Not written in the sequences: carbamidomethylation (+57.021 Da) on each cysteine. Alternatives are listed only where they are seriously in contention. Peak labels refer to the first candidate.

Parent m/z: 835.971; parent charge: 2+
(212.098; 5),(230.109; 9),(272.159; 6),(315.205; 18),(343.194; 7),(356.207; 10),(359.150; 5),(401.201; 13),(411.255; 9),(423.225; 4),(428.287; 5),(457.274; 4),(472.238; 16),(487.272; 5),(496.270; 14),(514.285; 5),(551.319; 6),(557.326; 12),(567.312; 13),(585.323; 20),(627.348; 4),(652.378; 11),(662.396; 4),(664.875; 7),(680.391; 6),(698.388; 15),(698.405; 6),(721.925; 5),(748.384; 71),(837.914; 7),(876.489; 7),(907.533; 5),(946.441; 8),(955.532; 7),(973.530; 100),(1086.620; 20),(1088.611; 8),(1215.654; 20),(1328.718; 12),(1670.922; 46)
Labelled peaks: [(423.225, "y3"), (748.384, "y6"), (876.489, "y7"), (973.530, "y8"), (487.272, "y8++"), (1086.620, "y9"), (1215.654, "y10"), (664.875, "y11++"), (343.194, "b4"), (585.323, "b6"), (698.405, "b7"), (955.532, "y8-H2O"), (567.312, "b6-H2O"), (680.391, "b7-H2O"), (557.326, "a6"), (1670.922, "precursor"), (272.159, "SAL internal"), (551.319, "PKPVE internal"), (698.388, "PKPVEF internal")]
Best match: ASALLELPKPVEFEK
Assignment confidence: 99%
Other possibilities: none
Protein: Cilia- and flagella-associated protein 44 (Cfap44, E9Q5M6)
Neutral mass: 1669.927 Da
Order taken from the database: A1-L4, P10-E12, F13-K15

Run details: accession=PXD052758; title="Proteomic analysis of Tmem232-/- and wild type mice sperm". Origin (species): Mus musculus. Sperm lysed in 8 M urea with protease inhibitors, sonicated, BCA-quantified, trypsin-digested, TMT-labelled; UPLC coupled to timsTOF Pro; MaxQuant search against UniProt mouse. Conditions of this sample: material: sperm from caudal epididymis; time: 8 weeks old; multiplexed genotypes: Tmem232 knockout and wild type. Digest: trypsin. The instrument used was timsTOF Pro. The software merged each recognised isotope cluster into one peak at charge 1.